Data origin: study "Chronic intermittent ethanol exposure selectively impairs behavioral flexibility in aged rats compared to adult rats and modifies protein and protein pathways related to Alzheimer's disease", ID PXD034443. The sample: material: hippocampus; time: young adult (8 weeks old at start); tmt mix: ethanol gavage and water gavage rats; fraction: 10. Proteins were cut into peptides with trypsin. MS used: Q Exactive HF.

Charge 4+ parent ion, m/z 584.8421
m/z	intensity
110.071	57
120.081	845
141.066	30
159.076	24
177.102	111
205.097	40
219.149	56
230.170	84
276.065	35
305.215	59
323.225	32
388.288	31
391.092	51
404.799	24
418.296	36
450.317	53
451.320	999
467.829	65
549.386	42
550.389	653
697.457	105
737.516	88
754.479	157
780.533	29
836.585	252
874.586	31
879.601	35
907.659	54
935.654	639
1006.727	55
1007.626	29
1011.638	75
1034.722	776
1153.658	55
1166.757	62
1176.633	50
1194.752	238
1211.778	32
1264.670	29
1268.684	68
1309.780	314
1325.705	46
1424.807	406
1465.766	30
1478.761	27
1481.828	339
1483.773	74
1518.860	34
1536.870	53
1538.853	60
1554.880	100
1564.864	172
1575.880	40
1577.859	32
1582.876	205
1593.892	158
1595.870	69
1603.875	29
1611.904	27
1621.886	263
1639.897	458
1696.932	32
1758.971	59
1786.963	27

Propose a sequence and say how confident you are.
[TMTpro]-K[TMTpro]VVVC[Carbamidomethyl]DN[Deamidated]GTGFVK[TMTpro], 98%

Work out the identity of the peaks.
y1 451.320, y2 550.389, y3 697.457, y4 754.479, b1 737.516, b2 836.585, b3 935.654, b4 1034.722, b5 1194.752, b6 1309.780, b7 1424.807, b8 1481.828, b9 1582.876, b10 1639.897, b11 1786.963, b9-H2O 1564.864, b10-H2O 1621.886, a3 907.659, a4 1006.727, a5 1166.757, a9 1554.880, a10 1611.904, a11 1758.971, internal GT-H2O 141.066, internal GT 159.076, internal GF-CO 177.102, internal GF 205.097, internal C[Carbamidomethyl]D 276.065, internal C[Carbamidomethyl]DN[Deamidated] 391.092, imm. F 120.081, cleaved tag 305.215

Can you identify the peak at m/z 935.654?
The ion at m/z 935.654 is b3, corresponding to the first 3 residues (KVV), charge 1+.

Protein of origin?
Actin-related protein 2 (Actr2, Q5M7U6), residues 7 to 19.

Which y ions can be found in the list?
y1, y2, y3 and y4.